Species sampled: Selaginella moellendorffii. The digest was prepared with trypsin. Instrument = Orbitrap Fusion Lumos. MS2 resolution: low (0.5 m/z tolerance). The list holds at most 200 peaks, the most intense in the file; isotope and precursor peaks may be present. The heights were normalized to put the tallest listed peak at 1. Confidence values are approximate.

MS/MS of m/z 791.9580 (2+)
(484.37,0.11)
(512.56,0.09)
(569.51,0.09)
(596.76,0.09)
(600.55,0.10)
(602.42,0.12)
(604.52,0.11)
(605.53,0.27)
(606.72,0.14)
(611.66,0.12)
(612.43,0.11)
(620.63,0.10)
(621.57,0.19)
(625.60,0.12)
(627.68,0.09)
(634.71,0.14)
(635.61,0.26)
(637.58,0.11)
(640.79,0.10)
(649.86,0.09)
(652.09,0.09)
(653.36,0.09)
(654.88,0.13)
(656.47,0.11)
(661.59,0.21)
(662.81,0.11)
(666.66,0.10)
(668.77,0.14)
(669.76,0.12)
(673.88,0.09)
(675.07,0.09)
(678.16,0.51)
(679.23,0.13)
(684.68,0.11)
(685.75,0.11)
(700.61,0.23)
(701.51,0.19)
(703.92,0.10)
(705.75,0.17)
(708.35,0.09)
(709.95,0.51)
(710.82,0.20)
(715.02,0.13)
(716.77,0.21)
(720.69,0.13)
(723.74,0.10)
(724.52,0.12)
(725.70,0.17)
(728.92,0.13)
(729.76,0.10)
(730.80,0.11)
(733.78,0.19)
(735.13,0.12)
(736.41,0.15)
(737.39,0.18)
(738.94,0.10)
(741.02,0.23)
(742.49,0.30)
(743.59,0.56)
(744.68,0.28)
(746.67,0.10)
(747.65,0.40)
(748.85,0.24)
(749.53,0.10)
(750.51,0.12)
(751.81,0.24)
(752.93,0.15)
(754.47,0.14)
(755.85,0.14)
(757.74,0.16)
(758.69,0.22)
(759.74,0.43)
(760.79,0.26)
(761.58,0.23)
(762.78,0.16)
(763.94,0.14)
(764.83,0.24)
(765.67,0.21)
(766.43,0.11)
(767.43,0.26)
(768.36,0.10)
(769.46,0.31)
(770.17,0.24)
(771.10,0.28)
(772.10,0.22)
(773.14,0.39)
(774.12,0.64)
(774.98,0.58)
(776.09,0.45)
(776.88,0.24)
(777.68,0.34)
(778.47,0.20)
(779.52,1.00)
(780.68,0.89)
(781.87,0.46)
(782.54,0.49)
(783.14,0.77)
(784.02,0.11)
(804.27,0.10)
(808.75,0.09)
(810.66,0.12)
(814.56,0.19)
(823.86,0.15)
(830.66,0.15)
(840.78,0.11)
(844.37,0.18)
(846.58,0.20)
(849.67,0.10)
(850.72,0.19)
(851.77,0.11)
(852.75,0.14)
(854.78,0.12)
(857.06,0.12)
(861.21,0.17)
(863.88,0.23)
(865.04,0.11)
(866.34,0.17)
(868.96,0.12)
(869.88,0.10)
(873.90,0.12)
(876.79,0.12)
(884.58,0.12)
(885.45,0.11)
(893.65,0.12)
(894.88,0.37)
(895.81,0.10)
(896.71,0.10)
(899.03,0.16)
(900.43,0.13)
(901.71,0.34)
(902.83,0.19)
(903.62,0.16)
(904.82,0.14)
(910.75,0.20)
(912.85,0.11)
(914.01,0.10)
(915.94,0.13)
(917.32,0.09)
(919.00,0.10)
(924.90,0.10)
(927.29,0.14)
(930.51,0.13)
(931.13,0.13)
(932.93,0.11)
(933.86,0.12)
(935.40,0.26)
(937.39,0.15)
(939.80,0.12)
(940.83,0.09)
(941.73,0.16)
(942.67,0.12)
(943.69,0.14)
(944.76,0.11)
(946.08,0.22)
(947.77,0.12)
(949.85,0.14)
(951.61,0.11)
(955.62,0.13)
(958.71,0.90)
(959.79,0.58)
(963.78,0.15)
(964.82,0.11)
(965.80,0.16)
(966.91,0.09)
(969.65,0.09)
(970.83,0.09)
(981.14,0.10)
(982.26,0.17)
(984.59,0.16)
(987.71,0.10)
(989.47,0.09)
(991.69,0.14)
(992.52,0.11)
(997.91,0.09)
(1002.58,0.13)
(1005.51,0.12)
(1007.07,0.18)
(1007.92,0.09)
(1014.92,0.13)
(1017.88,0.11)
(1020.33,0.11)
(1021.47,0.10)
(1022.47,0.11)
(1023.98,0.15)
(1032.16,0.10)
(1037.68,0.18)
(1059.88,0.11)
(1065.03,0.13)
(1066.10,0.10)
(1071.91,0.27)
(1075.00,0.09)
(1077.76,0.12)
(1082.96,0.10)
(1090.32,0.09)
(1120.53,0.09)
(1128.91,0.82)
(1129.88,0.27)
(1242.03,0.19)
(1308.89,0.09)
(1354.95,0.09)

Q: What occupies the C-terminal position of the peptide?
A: Lysine [K].

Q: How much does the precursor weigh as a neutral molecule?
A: 1581.901 Da; that is (m/z − 1.00728) times 2.

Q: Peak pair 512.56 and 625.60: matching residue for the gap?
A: A gap of 113.04 fits leucine or isoleucine (L/I), residue mass 113.08.

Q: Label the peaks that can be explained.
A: {"512.56": "b5", "625.60": "b6", "678.16": "y13^2", "743.59": "y6", "744.68": "y6 isotope", "769.46": "b8", "783.14": "p-18^2", "814.56": "y7", "901.71": "y8", "902.83": "y8 isotope", "958.71": "y9", "959.79": "y9 isotope", "1128.91": "y11", "1129.88": "y11 isotope", "1308.89": "b13", "1354.95": "y13"}

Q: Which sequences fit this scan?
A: VEILGLGSAPELEKK, firm, 99%

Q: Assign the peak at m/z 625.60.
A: That's b6 at m/z 625.60, in other words the first 6 residues (VEILGL), charge 1+.

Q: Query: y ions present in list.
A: y6, y7, y8, y9, y11 and y13.

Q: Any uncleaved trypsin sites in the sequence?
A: 1 found, after K14.